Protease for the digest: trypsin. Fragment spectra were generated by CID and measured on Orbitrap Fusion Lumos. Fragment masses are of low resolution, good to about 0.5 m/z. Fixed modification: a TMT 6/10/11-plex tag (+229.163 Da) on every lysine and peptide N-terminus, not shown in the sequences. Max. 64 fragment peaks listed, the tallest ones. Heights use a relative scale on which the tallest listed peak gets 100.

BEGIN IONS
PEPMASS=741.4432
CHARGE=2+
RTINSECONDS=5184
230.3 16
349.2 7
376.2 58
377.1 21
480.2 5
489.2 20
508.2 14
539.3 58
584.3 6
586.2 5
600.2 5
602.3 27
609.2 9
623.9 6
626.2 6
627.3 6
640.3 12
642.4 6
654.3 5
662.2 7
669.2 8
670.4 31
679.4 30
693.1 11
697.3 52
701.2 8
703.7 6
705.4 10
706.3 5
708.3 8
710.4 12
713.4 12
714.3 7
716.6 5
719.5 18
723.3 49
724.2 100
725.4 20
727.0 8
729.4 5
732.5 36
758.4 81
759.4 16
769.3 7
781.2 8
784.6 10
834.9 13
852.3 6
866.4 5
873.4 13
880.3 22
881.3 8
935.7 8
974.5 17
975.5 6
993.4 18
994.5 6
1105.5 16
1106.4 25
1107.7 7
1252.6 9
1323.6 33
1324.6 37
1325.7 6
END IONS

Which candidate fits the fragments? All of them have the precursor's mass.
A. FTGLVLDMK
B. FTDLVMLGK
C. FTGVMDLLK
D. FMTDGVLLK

The peptide is FMTDGVLLK (D). A count of matched b and y ions gives 6 for A, 5 for B, 8 for C and 16 for D.

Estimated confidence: 99%
Annotated peaks: 349.2 is a1 | 376.2 is y1 | 377.1 is b1 | 480.2 is a2 | 489.2 is y2 | 508.2 is b2 | 584.3 is y3-H2O | 602.3 is y3 | 609.2 is b3 | 724.2 is b4 | 725.4 is b4 iso1 | 732.5 is precursor-H2O^2 | 758.4 is y5 | 759.4 is y5 iso1 | 781.2 is b5 | 852.3 is a6 | 873.4 is y6 | 880.3 is b6 | 881.3 is b6 iso1 | 974.5 is y7 | 993.4 is b7 | 994.5 is b7 iso1 | 1105.5 is y8 | 1106.4 is b8